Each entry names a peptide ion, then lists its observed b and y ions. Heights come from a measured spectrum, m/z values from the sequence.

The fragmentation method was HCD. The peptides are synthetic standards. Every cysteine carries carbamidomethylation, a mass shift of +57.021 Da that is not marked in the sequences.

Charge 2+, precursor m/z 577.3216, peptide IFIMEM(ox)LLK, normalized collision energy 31
> 147.113 12 = y1+
> 260.197 8 = y2+
> 261.160 85 = b2+
> 373.281 5 = y3+
> 374.244 8 = b3+
> 447.245 6 = y7++
> 520.316 9 = y4+
> 649.359 21 = y5+
> 780.399 68 = y6+
> 893.483 100 = y7+
> 1040.552 30 = y8+

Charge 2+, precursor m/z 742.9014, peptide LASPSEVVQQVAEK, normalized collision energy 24
> 147.113 4 = y1+
> 185.128 14 = b2+
> 272.160 12 = b3+
> 276.155 4 = y2+
> 347.193 10 = y3+
> 369.213 1 = b4+
> 446.261 4 = y4+
> 450.761 1 = y8++
> 456.245 1 = b5+
> 515.282 1 = y9++
> 558.798 1 = y10++
> 574.320 5 = y5+
> 585.288 3 = b6+
> 607.325 100 = y11++
> 650.841 71 = y12++
> 684.356 5 = b7+
> 686.359 3 = y13++
> 702.378 12 = y6+
> 783.425 3 = b8+
> 801.446 18 = y7+
> 900.515 10 = y8+
> 911.483 1 = b9+
> 1029.557 5 = y9+
> 1039.542 1 = b10+
> 1116.589 6 = y10+
> 1138.610 2 = b11+
> 1209.647 1 = b12+
> 1213.642 16 = y11+
> 1300.674 7 = y12+
> 1338.690 1 = b13+
> 1371.711 1 = y13+

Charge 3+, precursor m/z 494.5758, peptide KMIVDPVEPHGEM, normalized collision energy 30
> 150.058 9 = y1+
> 237.094 1 = y4++
> 260.143 3 = b2+
> 279.101 1 = y2+
> 285.621 2 = y5++
> 294.165 4 = b5++
> 336.122 1 = y3+
> 342.691 16 = b6++
> 350.142 1 = y6++
> 373.227 13 = b3+
> 392.225 1 = b7++
> 399.676 1 = y7++
> 448.203 27 = y8++
> 472.295 19 = b4+
> 473.181 44 = y4+
> 505.716 2 = y9++
> 570.234 44 = y5+
> 573.802 1 = b10++
> 587.322 100 = b5+
> 602.313 2 = b11++
> 666.834 4 = b12++
> 684.375 34 = b6+
> 699.277 34 = y6+
> 783.443 14 = b7+
> 798.345 9 = y7+
> 895.398 6 = y8+
> 912.486 2 = b8+
> 1010.425 1 = y9+

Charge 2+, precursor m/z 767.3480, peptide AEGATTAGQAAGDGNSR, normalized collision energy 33
> 175.119 3 = y1+
> 201.087 15 = b2+
> 258.108 36 = b3+
> 262.151 8 = y2+
> 329.146 12 = b4+
> 376.194 2 = y3+
> 430.193 6 = b5+
> 433.215 42 = y4+
> 438.202 2 = y9++
> 502.231 1 = y11++
> 531.241 5 = b6+
> 548.242 8 = y5+
> 552.755 1 = y12++
> 602.278 3 = b7+
> 603.279 3 = y13++
> 605.264 38 = y6+
> 659.299 2 = b8+
> 676.301 45 = y7+
> 731.829 1 = y16++
> 747.338 53 = y8+
> 787.358 3 = b9+
> 858.395 9 = b10+
> 875.397 16 = y9+
> 929.432 1 = b11+
> 932.418 100 = y10+
> 1003.455 56 = y11+
> 1104.503 43 = y12+
> 1205.551 29 = y13+
> 1276.588 2 = y14+
> 1333.609 6 = y15+

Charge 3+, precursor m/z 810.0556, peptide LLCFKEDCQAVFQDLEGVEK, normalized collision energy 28
> 147.113 10 = y1+
> 227.175 56 = b2+
> 375.224 7 = y3+
> 387.206 35 = b3+
> 432.245 44 = y4+
> 459.232 5 = y8++
> 532.767 25 = y9++
> 534.274 11 = b4+
> 561.288 21 = y5+
> 582.301 9 = y10++
> 597.768 30 = b9++
> 633.286 53 = b10++
> 674.372 23 = y6+
> 682.820 7 = b11++
> 789.399 67 = y7+
> 791.412 9 = b6+
> 917.457 39 = y8+
> 1021.480 6 = y17++
> 1064.526 100 = y9+
> 1101.496 8 = y18++
> 1163.594 29 = y10+
> 1234.631 9 = y11+
> 1265.565 15 = b10+
> 1364.634 10 = b11+

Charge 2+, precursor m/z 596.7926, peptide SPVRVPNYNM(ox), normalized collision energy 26
> 166.053 68 = y1+
> 185.092 9 = b2+
> 280.096 58 = y2+
> 284.160 6 = b3+
> 318.695 1 = b6++
> 375.716 4 = b7++
> 440.262 36 = b4+
> 443.159 18 = y3+
> 457.248 11 = b8++
> 504.750 1 = y8++
> 514.270 18 = b9++
> 539.330 100 = b5+
> 553.277 11 = y9++
> 557.202 4 = y4+
> 636.383 7 = b6+
> 654.255 62 = y5+
> 750.426 47 = b7+
> 753.324 12 = y6+
> 909.425 14 = y7+
> 913.489 66 = b8+
> 1008.493 7 = y8+
> 1027.532 56 = b9+

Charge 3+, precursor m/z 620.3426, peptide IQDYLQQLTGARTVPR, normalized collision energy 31
> 175.119 2 = y1+
> 242.150 21 = b2+
> 272.172 3 = y2+
> 314.698 1 = y5++
> 350.217 1 = y6++
> 357.177 12 = b3+
> 371.240 1 = y3+
> 378.727 3 = y7++
> 429.251 5 = y8++
> 472.288 1 = y4+
> 485.793 6 = y9++
> 520.240 3 = b4+
> 549.823 15 = y10++
> 613.852 31 = y11++
> 633.324 1 = b5+
> 670.394 25 = y12++
> 699.426 1 = y6+
> 751.926 30 = y13++
> 761.383 1 = b6+
> 809.439 100 = y14++
> 842.954 1 = b15++
> 857.495 1 = y8+
> 873.468 17 = y15++
> 970.579 1 = y9+
> 1226.696 1 = y11+

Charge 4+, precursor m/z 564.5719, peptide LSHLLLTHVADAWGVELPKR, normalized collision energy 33
> 175.119 26 = y1+
> 200.637 10 = y3++
> 201.123 37 = b2+
> 257.179 14 = y4++
> 303.214 6 = y2+
> 321.700 7 = y5++
> 338.182 21 = b3+
> 371.235 9 = y6++
> 399.745 13 = y7++
> 400.267 93 = y3+
> 447.582 5 = y12+++
> 451.266 22 = b4+
> 458.274 23 = b8++
> 492.785 12 = y8++
> 507.808 16 = b9++
> 513.351 34 = y4+
> 564.350 100 = b5+
> 585.817 10 = y10++
> 600.840 22 = b11++
> 602.340 13 = y16+++
> 619.340 6 = b17+++
> 621.336 26 = y11++
> 636.359 20 = b12++
> 642.393 79 = y5+
> 670.870 15 = y12++
> 685.721 6 = y18+++
> 739.399 5 = y13++
> 741.462 15 = y6+
> 757.909 55 = b14++
> 778.482 8 = b7+
> 789.923 9 = y14++
> 798.483 53 = y7+
> 807.444 12 = b15++
> 871.965 7 = b16++
> 984.562 8 = y8+

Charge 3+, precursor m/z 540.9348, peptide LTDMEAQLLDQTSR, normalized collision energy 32
> 175.119 53 = y1+
> 215.139 26 = b2+
> 262.151 11 = y2+
> 330.166 15 = b3+
> 363.199 18 = y3+
> 491.257 49 = y4+
> 590.249 34 = b5+
> 606.284 100 = y5+
> 661.286 17 = b6+
> 719.368 56 = y6+
> 789.345 56 = b7+
> 832.452 28 = y7+
> 902.429 25 = b8+

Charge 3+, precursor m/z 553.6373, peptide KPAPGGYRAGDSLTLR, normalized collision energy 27
> 175.119 2 = y1+
> 226.155 5 = b2+
> 288.203 1 = y2+
> 297.192 5 = b3+
> 389.251 1 = y3+
> 414.230 1 = b8++
> 502.335 1 = y4+
> 535.773 5 = b11++
> 589.367 7 = y5+
> 604.823 1 = y11++
> 633.333 3 = y12++
> 635.831 1 = b13++
> 681.860 50 = y13++
> 686.354 1 = b14++
> 704.394 1 = y6+
> 717.378 34 = y14++
> 742.896 2 = b15++
> 761.415 1 = y7+
> 765.905 100 = y15++
> 832.452 1 = y8+